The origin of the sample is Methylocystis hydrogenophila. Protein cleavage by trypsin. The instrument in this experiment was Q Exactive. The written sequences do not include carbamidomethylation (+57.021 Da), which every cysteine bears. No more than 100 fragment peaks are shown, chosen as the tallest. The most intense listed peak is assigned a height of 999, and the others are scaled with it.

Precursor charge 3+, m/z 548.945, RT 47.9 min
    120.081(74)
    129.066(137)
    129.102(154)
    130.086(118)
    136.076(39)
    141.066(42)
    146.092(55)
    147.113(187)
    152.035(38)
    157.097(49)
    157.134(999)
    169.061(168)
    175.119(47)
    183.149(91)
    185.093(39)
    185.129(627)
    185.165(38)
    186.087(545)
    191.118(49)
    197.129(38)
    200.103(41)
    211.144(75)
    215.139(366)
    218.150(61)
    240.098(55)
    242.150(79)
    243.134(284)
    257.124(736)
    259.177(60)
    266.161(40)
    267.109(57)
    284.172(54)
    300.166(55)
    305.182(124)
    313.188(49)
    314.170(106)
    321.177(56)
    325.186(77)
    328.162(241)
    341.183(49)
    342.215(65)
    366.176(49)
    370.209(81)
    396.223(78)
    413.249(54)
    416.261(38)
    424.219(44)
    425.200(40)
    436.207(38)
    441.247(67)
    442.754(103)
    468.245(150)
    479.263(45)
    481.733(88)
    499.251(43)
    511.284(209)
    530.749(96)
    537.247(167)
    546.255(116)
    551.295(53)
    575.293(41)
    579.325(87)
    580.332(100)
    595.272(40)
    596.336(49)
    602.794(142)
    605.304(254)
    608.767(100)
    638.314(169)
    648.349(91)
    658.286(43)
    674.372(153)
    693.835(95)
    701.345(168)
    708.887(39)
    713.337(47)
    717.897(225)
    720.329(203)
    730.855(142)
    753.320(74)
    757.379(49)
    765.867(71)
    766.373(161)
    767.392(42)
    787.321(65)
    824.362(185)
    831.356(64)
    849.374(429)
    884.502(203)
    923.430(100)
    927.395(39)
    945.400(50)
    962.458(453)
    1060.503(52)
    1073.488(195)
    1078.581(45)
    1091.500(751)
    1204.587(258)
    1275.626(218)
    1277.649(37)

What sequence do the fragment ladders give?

Precursor m/z 548.945, charge 3+, neutral mass 1643.813 Da.

Reading the y ions from the C-terminus, with water plus a proton (19.018) as the start:
y1 147.113: +128.095 = K
y2 218.150: +71.037 = A
y3 305.182: +87.032 = S
y4 468.245: +163.063 = Y
y5 605.304: +137.059 = H
y6 720.329: +115.025 = D
y7 849.374: +129.045 = E
y8 962.458: +113.084 = L/I
y9 1091.500: +129.042 = E
y10 1204.587: +113.087 = L/I
y11 1275.626: +71.039 = A
From the final y ion to the whole peptide (MH+): 369.19 = an unassigned stretch

The b series is read from the N-terminus and starts from a proton (1.007):
b2 185.129: +184.122 = a mass that would fit A + L/I
b3 242.150: +57.021 = G
b4 370.209: +128.059 = Q
b5 441.247: +71.038 = A

So far the sequence reads [184.122 Da]GQALELEDHYSAK, with masses in place of the unread parts. L is written for L/I.

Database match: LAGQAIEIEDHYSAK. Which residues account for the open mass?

184.122 Da is LA, whose residues add up to 184.121.
The peptide's calculated mass is 1643.816 Da.

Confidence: confident
Fragment matches:
129.066  AG internal
129.102  y1-H2O
130.086  y1-NH3
136.076  immonium Y
147.113  y1
157.134  a2
185.129  b2
186.087  GQ internal
200.103  QA internal
215.139  IE-CO internal
218.150  y2
242.150  b3
243.134  IE internal
257.124  AGQ internal
305.182  y3
313.188  QAI internal
314.170  AIE internal
328.162  AGQA internal
342.215  a4
370.209  b4
413.249  a5
424.219  b5-NH3
441.247  b5
468.245  y4
481.733  y8++
537.247  y9-H2O++
546.255  y9++
602.794  y10++
605.304  y5
638.314  y11++
693.835  y12-NH3++
720.329  y6
730.855  y13++
766.373  y14++
831.356  y7-H2O
849.374  y7
962.458  y8
1073.488  y9-H2O
1091.500  y9
1204.587  y10
1275.626  y11